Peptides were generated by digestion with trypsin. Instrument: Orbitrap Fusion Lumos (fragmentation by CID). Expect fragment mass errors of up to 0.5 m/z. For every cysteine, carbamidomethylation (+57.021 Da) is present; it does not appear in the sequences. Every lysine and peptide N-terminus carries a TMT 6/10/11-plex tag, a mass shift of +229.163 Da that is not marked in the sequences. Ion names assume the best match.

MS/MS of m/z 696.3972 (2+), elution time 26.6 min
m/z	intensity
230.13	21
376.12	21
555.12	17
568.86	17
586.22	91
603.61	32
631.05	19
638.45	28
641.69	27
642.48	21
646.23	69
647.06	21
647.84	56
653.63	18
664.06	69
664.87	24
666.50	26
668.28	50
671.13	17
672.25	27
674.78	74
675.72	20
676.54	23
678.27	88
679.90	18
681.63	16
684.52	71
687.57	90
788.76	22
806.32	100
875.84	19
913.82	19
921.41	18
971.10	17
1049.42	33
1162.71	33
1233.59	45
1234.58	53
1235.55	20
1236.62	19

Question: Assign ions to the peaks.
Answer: y1 (376.12), y5 (806.32), y6 (921.41), y7 (1049.42), b3 (586.22), parent-18^2+ (687.57)

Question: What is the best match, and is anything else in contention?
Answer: LQDTNSQK (99%)

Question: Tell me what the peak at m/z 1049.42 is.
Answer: m/z 1049.42, ion y7, the last 7 residues (QDTNSQK), charge 1+.

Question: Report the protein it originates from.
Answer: A-kinase anchoring protein 9 (AKAP9, A0A8D1C891), residues 500 to 507 (shared; other genes: 70).